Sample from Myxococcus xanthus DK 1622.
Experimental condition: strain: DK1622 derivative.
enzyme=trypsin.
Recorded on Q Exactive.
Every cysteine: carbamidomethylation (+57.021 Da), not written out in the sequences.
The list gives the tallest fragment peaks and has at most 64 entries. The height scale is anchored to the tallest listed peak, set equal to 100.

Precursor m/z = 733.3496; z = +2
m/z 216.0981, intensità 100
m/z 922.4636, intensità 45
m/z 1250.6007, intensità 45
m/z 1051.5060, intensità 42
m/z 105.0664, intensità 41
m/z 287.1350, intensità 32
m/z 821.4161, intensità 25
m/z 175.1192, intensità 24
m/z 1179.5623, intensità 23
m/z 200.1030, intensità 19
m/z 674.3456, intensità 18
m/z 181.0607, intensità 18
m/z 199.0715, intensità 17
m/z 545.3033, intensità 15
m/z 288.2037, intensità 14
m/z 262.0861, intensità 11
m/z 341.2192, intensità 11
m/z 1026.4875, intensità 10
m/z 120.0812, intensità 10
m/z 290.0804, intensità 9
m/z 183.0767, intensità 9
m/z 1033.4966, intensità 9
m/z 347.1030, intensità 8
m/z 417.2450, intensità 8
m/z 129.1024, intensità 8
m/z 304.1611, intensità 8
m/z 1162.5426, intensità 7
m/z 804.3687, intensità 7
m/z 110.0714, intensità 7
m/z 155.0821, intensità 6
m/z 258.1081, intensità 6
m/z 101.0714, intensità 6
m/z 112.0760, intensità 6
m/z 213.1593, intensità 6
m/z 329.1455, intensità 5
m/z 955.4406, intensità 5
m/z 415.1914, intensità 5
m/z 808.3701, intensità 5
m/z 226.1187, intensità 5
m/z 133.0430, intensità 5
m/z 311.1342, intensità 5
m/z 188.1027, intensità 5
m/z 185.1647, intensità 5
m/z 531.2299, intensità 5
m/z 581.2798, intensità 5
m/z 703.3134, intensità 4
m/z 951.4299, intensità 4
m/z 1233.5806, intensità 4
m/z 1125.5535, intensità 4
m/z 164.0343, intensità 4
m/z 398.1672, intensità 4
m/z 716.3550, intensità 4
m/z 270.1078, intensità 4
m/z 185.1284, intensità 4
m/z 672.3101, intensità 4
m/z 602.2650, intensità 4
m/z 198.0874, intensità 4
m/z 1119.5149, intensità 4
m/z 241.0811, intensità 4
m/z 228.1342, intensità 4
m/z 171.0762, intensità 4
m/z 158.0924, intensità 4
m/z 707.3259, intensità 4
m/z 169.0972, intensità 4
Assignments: 175.12 -> y1 +R, 288.20 -> y2 +L, 417.25 -> y3 +E, 545.30 -> y4 +Q, 674.35 -> y5 +E, 821.42 -> y6 +F, 922.46 -> y7 +T, 1051.51 -> y8 +E, 1179.56 -> y9 +Q, 1250.60 -> y10 +A, 216.10 -> b2 +SQ, 287.14 -> b3 +A, 415.19 -> b4 +Q, 158.09 -> y1-NH3, 1033.50 -> y8-H2O, 1162.54 -> y9-NH3, 581.28 -> y9-H2O++, 1233.58 -> y10-NH3, 198.09 -> b2-H2O, 199.07 -> b2-NH3, 270.11 -> b3-NH3, 398.17 -> b4-NH3, 188.10 -> a2, 200.10 -> QA internal, 258.11 -> QE internal, 311.13 -> AQE-H2O internal, 329.15 -> AQE internal, 101.07 -> imm. Q, 120.08 -> imm. F
Possible identities:
1) SQAQETFEQELR	0.99
Chemical formula: C61H96N18O24
Calculated mass: 1464.6845 Da
Mass error: +0.1 ppm
Share of listed intensity explained: 67%
Bond coverage: 10 of 11
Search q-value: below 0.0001
Taxon: Myxococcus xanthus
Residues whose order the peaks leave open: S1-Q2